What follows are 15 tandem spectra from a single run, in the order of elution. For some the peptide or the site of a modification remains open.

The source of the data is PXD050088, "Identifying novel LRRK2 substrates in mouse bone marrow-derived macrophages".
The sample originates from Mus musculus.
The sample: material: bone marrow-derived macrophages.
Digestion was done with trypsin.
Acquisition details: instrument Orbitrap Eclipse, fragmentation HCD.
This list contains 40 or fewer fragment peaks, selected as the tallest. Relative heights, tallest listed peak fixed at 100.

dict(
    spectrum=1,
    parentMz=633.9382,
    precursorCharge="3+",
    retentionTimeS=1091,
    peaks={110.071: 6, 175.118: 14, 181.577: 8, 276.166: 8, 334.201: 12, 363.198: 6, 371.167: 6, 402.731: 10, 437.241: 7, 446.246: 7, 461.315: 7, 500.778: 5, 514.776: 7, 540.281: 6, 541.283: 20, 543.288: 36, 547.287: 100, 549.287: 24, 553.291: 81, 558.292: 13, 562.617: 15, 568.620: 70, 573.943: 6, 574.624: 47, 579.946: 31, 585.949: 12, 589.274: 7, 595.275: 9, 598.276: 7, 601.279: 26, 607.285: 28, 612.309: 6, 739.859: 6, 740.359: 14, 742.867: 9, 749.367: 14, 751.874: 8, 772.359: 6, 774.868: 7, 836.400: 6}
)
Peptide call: [TMTpro]-RHS[Phospho]HSHS[Phospho]PM[Oxidation]STR
Confidence: 0.95
Theoretical neutral mass: 1898.7933 Da
Stretches of unproven order: H2-S7, P8-M9
Interpreted peaks: 110.071 imm. H | 175.118 y1+ | 276.166 y2+ | 334.201 b3-H3PO4++ | 363.198 y3+ | 402.731 b4-H3PO4++ | 446.246 b5-H3PO4++ | 461.315 b1+ | 514.776 b6-H3PO4++ | 543.288 y5-CH4SO+ | 589.274 y5-H2O+ | 598.276 b7-H3PO4++ | 601.279 precursor-H3PO4+++ | 607.285 y5+

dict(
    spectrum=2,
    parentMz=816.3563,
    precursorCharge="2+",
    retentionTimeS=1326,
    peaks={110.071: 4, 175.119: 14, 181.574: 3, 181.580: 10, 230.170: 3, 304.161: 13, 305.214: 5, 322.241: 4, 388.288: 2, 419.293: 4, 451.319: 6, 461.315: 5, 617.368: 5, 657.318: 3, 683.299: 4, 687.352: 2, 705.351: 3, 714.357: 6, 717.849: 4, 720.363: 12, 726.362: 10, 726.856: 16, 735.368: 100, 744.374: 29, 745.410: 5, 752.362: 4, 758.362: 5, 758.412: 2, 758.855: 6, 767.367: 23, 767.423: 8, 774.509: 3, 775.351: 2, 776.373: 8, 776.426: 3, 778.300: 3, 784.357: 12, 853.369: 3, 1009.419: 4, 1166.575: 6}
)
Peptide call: [TMTpro]-RSS[Phospho]M[Oxidation]SSYEER
Confidence: 0.50
Also possible: [TMTpro]-RS[Phospho]SM[Oxidation]SSYEER (0.35); [TMTpro]-RSSM[Oxidation]S[Phospho]SYEER (0.15)
Interpreted peaks under the best match: 175.119 y1+ | 304.161 y2+ | 305.214 whole tag | 461.315 b1+ | 617.368 b3-H3PO4+ | 683.299 y5+ | 687.352 a3+ | 767.367 precursor-H3PO4++ | 784.357 precursor-CH4SO++ | 853.369 y7-CH4SO+

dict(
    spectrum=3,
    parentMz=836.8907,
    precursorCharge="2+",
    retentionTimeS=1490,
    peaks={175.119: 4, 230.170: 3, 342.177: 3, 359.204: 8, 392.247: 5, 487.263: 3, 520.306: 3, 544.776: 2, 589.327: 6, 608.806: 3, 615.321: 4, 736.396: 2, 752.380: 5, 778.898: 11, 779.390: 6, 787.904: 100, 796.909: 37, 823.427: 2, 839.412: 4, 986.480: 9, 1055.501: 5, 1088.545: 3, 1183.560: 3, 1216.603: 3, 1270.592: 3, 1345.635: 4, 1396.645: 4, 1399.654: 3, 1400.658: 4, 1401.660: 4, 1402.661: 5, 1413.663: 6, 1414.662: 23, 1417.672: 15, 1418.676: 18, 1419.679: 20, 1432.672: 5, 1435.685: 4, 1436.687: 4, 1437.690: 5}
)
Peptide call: [TMTpro]-SQS[Phospho]FSHQQPSR
Confidence: 0.99
Theoretical neutral mass: 1671.7691 Da
Stretches of unproven order: P9-S10
Interpreted peaks: 175.119 y1+ | 342.177 y3-NH3+ | 359.204 y3+ | 392.247 b1+ | 487.263 y4+ | 520.306 b2+ | 544.776 b7-H3PO4++ | 589.327 b3-H3PO4+ | 608.806 b8-H3PO4++ | 615.321 y5+ | 736.396 b4-H3PO4+ | 752.380 y6+ | 787.904 precursor-H3PO4++ | 823.427 b5-H3PO4+ | 839.412 y7+ | 986.480 y8+ | 1055.501 y9-H3PO4+ | 1088.545 b7-H3PO4+ | 1183.560 y10-H3PO4+ | 1216.603 b8-H3PO4+

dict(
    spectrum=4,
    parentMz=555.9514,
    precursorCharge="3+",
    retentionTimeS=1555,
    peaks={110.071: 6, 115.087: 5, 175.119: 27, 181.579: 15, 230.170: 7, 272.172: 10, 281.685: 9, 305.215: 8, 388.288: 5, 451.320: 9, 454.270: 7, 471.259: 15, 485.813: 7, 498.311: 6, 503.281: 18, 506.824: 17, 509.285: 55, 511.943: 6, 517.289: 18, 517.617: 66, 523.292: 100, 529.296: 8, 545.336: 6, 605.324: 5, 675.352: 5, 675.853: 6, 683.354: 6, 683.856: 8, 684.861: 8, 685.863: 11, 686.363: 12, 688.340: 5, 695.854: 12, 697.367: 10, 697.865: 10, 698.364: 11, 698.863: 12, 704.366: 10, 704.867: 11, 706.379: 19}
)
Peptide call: [TMTpro]-TRYLS[Phospho]GSGRER
Confidence: 0.55
Also possible: [TMTpro]-TRYLSGS[Phospho]GRER (0.30); [TMTpro]-TRY[Phospho]LSGSGRER (0.05)
Interpreted peaks under the best match: 175.119 y1+ | 281.685 b2++ | 305.215 whole tag | 454.270 b5-H3PO4++ | 517.289 y4+ | 523.292 precursor-H3PO4+++ | 545.336 b2-NH3+ | 697.367 b10-H3PO4++ | 697.865 b10-H3PO4++ M+1 | 698.364 b10-H3PO4++ M+2 | 698.863 b10-H3PO4++ M+3

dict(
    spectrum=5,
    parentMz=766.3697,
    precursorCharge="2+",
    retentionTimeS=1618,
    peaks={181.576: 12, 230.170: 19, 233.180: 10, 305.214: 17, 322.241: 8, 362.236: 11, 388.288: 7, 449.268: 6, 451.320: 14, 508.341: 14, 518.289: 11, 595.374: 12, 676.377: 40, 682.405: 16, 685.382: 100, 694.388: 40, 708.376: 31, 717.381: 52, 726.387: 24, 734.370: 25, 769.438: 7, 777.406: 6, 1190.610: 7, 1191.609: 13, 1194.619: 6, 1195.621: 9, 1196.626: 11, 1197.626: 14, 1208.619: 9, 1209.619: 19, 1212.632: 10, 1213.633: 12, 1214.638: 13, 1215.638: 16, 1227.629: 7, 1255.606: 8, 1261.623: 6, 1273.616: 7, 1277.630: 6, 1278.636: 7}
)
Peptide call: [TMTpro]-GSS[Phospho]M[Oxidation]SSSGK[TMTpro]
Confidence: 0.95
Theoretical neutral mass: 1530.7246 Da
Stretches of unproven order: S3-M4
Interpreted peaks: 305.214 whole tag | 362.236 b1+ | 449.268 b2+ | 451.320 y1+ | 508.341 y2+ | 518.289 b3-H3PO4+ | 595.374 y3+ | 682.405 y4+ | 717.381 precursor-H3PO4++ | 734.370 precursor-CH4SO++ | 769.438 y5+

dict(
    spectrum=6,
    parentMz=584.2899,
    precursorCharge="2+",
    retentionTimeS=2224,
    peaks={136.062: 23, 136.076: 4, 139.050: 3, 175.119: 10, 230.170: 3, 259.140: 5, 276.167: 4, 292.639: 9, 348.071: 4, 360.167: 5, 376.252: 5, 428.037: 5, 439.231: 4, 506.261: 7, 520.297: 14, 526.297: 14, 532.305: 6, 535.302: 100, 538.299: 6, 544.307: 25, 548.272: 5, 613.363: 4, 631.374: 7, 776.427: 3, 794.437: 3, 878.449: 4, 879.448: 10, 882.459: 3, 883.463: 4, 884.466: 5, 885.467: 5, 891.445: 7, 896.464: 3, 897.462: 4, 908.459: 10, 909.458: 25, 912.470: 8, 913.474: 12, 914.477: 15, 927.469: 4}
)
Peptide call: [TMTpro]-ASS[Phospho]VYTR
Confidence: 0.70
Also possible: [TMTpro]-AS[Phospho]SVYTR (0.30)
Interpreted peaks under the best match: 136.076 imm. Y | 175.119 y1+ | 259.140 y2-NH3+ | 276.167 y2+ | 376.252 b1+ | 439.231 y3+ | 532.305 b3-H3PO4+ | 535.302 precursor-H3PO4++ | 538.299 y4+ | 631.374 b4-H3PO4+ | 794.437 b5-H3PO4+

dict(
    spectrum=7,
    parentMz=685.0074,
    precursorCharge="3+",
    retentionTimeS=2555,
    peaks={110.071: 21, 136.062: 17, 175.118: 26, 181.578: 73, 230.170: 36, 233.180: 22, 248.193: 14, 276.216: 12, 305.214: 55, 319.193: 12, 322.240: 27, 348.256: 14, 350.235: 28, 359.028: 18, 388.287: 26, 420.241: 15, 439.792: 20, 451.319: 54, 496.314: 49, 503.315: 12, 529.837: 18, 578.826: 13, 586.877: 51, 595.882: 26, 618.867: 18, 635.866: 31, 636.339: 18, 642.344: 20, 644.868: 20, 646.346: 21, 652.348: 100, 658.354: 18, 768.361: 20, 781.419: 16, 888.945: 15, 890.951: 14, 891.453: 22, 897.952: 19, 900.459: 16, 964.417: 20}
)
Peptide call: [TMTpro]-DDSEGSS[Phospho]PSSLRK[TMTpro]
Confidence: 0.35
Also possible: [TMTpro]-DDS[Phospho]EGSSPSSLRK[TMTpro] (0.35); [TMTpro]-DDSEGS[Phospho]SPSSLRK[TMTpro] (0.20)
Interpreted peaks under the best match: 305.214 whole tag | 420.241 b1+ | 451.319 y1+ | 496.314 y6++ | 652.348 precursor-H3PO4+++ | 964.417 b7-H3PO4+

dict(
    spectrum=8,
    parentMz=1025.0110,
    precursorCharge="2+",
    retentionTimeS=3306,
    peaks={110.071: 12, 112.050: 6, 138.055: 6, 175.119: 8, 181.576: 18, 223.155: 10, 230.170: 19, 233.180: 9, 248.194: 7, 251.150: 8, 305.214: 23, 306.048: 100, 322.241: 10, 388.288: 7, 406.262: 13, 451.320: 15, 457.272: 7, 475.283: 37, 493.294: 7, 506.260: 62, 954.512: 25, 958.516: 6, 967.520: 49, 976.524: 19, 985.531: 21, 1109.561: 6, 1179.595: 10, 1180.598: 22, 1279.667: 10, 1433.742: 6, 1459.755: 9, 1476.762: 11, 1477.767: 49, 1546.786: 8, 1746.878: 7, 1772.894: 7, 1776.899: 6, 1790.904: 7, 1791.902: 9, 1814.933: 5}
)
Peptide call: [TMTpro]-TS[Phospho]PTVATQTGASVTSTR
Confidence: 0.80
Also possible: [TMTpro]-TSPT[Phospho]VATQTGASVTSTR (0.05)
Interpreted peaks under the best match: 175.119 y1+ | 305.214 whole tag | 406.262 b1+ | 475.283 b2-H3PO4+ | 1179.595 y12+ | 1459.755 y15-NH3+ | 1476.762 y15+ | 1776.899 b16-H3PO4+

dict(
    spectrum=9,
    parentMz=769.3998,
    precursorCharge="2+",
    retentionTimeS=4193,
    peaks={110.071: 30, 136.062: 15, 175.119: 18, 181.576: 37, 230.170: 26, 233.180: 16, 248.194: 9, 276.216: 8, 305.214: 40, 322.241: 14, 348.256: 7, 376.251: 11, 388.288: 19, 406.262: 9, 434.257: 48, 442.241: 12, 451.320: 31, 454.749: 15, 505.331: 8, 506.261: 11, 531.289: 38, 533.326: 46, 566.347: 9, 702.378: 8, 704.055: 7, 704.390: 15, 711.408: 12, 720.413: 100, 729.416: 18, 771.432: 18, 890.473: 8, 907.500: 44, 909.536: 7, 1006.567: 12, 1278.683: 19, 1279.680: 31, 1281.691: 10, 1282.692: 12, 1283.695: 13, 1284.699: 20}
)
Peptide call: [TMTpro]-EVPPLS[Phospho]PTASR
Confidence: 0.90
Theoretical neutral mass: 1536.7874 Da
Stretches of unproven order: P3-S6, P7-S10
Interpreted peaks: 175.119 y1+ | 305.214 whole tag | 406.262 a1+ | 434.257 b1+ | 505.331 a2+ | 531.289 y5+ | 533.326 b2+ | 720.413 precursor-H3PO4++ | 907.500 y9-H3PO4+ | 909.536 b6-H3PO4+ | 1006.567 y10-H3PO4+

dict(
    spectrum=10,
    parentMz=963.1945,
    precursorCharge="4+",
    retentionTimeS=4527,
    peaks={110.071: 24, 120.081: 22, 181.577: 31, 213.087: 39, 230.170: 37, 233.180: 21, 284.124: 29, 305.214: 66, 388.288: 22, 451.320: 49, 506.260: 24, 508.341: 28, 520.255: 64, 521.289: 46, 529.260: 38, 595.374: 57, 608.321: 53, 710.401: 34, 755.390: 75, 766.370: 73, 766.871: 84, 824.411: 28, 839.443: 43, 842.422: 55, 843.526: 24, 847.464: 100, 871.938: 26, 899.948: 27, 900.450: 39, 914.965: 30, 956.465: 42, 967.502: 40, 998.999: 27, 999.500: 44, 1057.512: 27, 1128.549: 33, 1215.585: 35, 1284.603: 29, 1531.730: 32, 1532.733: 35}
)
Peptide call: [TMTpro]-TDSFSNTASS[Phospho]PDATSPTGPLPSDQHQEDSGK[TMTpro]
Confidence: 0.45
Also possible: [TMTpro]-TDSFSNTASSPDATS[Phospho]PTGPLPSDQHQEDSGK[TMTpro] (0.40); [TMTpro]-TDSFSNTAS[Phospho]SPDATSPTGPLPSDQHQEDSGK[TMTpro] (0.05)
Interpreted peaks under the best match: 110.071 imm. H | 120.081 imm. F | 213.087 internal PD | 284.124 internal PDA | 305.214 whole tag | 451.320 y1+ | 508.341 y2+ | 521.289 b2+ | 595.374 y3+ | 608.321 b3+ | 710.401 y4+ | 755.390 b4+ | 766.370 y11++ | 766.871 y11++ M+1 | 824.411 b5-H2O+ | 839.443 y5+ | 842.422 b5+ | 899.948 y14++ | 900.450 y14++ M+1 | 956.465 b6+ | 967.502 y6+ | 998.999 y16++ | 999.500 y16++ M+1 | 1057.512 b7+ | 1128.549 b8+ | 1215.585 b9+ | 1284.603 b10-H3PO4+ | 1531.730 y11+ | 1532.733 y11+ M+1

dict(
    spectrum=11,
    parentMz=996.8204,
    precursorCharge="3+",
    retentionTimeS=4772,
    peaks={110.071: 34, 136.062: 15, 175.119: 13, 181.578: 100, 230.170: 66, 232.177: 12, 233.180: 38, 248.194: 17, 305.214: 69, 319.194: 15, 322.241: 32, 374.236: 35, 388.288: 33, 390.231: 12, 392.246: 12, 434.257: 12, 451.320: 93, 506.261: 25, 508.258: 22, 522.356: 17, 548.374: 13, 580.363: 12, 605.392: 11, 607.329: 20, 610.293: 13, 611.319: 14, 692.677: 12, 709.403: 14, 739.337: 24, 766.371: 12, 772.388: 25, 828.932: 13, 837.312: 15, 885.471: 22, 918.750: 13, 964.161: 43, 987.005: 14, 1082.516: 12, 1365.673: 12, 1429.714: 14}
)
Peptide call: [TMTpro]-S[Phospho]PDSTLRSPSFPIHEEDEEK[TMTpro]
Confidence: 0.50
Also possible: [TMTpro]-SPDSTLRS[Phospho]PSFPIHEEDEEK[TMTpro] (0.15); [TMTpro]-SPDS[Phospho]TLRSPSFPIHEEDEEK[TMTpro] (0.15)
Interpreted peaks under the best match: 110.071 imm. H | 305.214 whole tag | 451.320 y1+ | 580.363 y2+ | 610.293 y7++ | 709.403 y3+ | 964.161 precursor-H3PO4+++ | 1082.516 y6+ | 1429.714 y9+

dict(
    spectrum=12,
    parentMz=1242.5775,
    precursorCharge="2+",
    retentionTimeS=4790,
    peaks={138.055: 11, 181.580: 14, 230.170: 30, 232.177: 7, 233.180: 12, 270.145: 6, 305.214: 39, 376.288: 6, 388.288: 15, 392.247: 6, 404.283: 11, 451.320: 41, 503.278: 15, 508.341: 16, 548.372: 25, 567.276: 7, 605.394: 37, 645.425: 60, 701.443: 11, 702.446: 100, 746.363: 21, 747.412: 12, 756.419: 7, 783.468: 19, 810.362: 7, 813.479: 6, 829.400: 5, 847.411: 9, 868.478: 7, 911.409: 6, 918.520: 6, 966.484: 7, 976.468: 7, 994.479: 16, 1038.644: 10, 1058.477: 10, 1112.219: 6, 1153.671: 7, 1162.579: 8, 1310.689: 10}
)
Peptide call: [TMTpro]-M[Oxidation]DAGDTFPATEESS[Phospho]PPK[TMTpro]
Confidence: 0.70
Also possible: [TMTpro]-M[Oxidation]DAGDTFPATEES[Phospho]SPPK[TMTpro] (0.10); [TMTpro]-M[Oxidation]DAGDTFPAT[Phospho]EESSPPK[TMTpro] (0.05)
Interpreted peaks under the best match: 270.145 internal PAT | 305.214 whole tag | 451.320 y1+ | 503.278 b2-CH4SO+ | 548.372 y2+ | 567.276 b2+ | 645.425 y3+ | 746.363 b5-CH4SO+ | 810.362 b5+ | 847.411 b6-CH4SO+ | 911.409 b6+ | 994.479 b7-CH4SO+ | 1058.477 b7+

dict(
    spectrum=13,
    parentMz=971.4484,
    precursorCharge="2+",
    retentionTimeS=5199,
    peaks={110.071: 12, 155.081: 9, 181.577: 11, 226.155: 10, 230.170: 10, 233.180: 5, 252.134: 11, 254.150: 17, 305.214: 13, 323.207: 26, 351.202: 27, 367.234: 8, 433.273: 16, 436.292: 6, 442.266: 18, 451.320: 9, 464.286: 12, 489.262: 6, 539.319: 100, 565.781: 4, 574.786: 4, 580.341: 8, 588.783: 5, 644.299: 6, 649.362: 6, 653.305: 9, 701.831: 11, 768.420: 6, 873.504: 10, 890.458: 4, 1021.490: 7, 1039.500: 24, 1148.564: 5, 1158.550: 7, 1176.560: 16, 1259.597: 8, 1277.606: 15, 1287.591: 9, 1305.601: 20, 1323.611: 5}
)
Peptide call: [TMTpro]-QFSTS[Phospho]SDHEPPGVLG
Confidence: 0.45
Also possible: [TMTpro]-QFSTSS[Phospho]DHEPPGVLG (0.40); [TMTpro]-QFS[Phospho]TSSDHEPPGVLG (0.15)
Interpreted peaks under the best match: 110.071 imm. H | 155.081 internal PG | 252.134 internal PPG | 254.150 internal PGV | 305.214 whole tag | 351.202 internal PPGV | 367.234 internal PGVL | 433.273 b1+ | 442.266 y5+ | 464.286 internal PPGVL | 539.319 y6+ | 580.341 b2+ | 588.783 b8-H3PO4++ | 649.362 b3-H2O+ | 653.305 b9-H3PO4++ | 701.831 b10-H3PO4++ | 768.420 b4+ | 1039.500 b7-H3PO4+ | 1176.560 b8-H3PO4+ | 1305.601 b9-H3PO4+

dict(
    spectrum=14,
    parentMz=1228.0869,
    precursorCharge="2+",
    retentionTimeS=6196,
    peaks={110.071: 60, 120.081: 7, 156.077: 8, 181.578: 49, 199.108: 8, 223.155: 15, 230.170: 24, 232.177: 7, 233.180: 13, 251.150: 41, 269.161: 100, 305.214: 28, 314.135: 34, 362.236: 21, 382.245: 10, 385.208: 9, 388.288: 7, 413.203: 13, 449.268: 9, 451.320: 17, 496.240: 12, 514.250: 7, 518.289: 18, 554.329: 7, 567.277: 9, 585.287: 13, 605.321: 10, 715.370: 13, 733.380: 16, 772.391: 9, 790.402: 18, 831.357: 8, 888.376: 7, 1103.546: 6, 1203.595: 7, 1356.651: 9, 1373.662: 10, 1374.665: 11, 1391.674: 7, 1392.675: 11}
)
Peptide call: [TMTpro]-GSS[Phospho]SQGPSQTSTPTDVTAIHL
Confidence: 0.70
Also possible: [TMTpro]-GSSS[Phospho]QGPSQTSTPTDVTAIHL (0.25)
Interpreted peaks under the best match: 110.071 imm. H | 199.108 internal TP | 251.150 y2-H2O+ | 269.161 y2+ | 305.214 whole tag | 314.135 internal PTD | 362.236 b1+ | 382.245 y3+ | 413.203 internal PTDV | 449.268 b2+ | 514.250 internal PTDVT | 518.289 b3-H3PO4+ | 554.329 y5+ | 585.287 internal PTDVTA | 605.321 b4-H3PO4+ | 733.380 b5-H3PO4+ | 790.402 b6-H3PO4+ | 831.357 b5+ | 888.376 b6+ | 1203.595 b10-H3PO4+ | 1391.674 b12-H3PO4+ | 1392.675 b12-H3PO4+ M+1

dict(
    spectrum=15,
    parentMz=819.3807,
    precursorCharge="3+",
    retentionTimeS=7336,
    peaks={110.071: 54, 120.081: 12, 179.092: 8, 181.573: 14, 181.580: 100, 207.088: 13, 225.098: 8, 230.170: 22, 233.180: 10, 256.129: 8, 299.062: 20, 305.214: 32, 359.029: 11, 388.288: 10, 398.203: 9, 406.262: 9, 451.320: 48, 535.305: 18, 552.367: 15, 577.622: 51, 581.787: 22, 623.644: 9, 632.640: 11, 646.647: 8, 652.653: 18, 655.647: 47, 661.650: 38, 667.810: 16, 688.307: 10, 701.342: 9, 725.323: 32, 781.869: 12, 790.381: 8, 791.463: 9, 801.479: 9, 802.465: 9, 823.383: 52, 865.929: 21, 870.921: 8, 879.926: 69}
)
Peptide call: [TMTpro]-TEPSGDRDGDDLT[Phospho]LHSFLP
Confidence: 0.85
Theoretical neutral mass: 2455.1229 Da
Stretches of unproven order: P3-D8, G9-D10, T13-P19
Interpreted peaks: 110.071 imm. H | 120.081 imm. F | 305.214 whole tag | 406.262 b1+ | 535.305 b2+ | 581.787 b8++ | 667.810 b10++ | 725.323 b11++ | 781.869 b12++ | 823.383 b13-H3PO4++ | 879.926 b14-H3PO4++